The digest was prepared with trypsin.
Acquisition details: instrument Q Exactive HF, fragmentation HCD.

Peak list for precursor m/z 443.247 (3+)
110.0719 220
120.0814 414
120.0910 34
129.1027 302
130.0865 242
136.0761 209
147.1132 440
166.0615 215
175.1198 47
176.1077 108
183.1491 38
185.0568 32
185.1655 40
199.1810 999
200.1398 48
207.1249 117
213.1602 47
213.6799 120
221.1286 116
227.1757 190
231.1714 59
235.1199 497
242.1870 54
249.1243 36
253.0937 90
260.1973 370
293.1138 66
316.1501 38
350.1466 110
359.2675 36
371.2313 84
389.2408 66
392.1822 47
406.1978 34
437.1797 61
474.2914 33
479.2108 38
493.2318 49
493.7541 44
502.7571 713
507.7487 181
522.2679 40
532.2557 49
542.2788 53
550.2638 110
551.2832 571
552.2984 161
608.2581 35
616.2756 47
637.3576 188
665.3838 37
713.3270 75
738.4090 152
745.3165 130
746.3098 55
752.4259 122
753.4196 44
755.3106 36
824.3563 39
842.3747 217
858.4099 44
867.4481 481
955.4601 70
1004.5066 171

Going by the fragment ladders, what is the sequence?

The neutral mass is 1326.719 Da for the 3+ precursor at m/z 443.247.

Series: y; read from: C-terminus; start: water plus a proton (19.018):
y1 147.1132: +128.0954 = K
y2 260.1973: +113.0841 = L/I
y3 389.2408: +129.0435 = E
y4 552.2984: +163.0576 = Y
y5 665.3838: +113.0854 = L/I
y6 752.4259: +87.0421 = S
y7 867.4481: +115.0222 = D
y8 1004.5066: +137.0585 = H
The last y ion falls 323.22 short of MH+, which corresponds to an unassigned stretch

That gives <323.22>HDSLYELK; these steps do not settle the rest. Leu and Ile weigh the same, so both are written L.

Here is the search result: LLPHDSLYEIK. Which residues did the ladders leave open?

323.22 = LLP (calculated 323.221)
The peptide's calculated mass is 1326.718 Da.

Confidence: near certain, 99%
Ion assignments: 147.1132: y1, 260.1973: y2, 389.2408: y3, 552.2984: y4, 665.3838: y5, 752.4259: y6, 867.4481: y7, 1004.5066: y8, 502.7571: y8++, 551.2832: y9++, 227.1757: b2, 129.1027: y1-H2O, 130.0865: y1-NH3, 242.1870: y2-H2O, 371.2313: y3-H2O, 493.7541: y8-H2O++, 542.2788: y9-H2O++, 199.1810: a2, 207.1249: internal-PH-CO, 235.1199: internal-PH, 253.0937: internal-HD, 293.1138: internal-YE, 316.1501: internal-DSL, 350.1466: internal-PHD, 406.1978: internal-LYE, 437.1797: internal-PHDS, 479.2108: internal-DSLY, 493.2318: internal-SLYE, 550.2638: internal-PHDSL, 713.3270: internal-PHDSLY, 110.0719: Imm-H, 136.0761: Imm-Y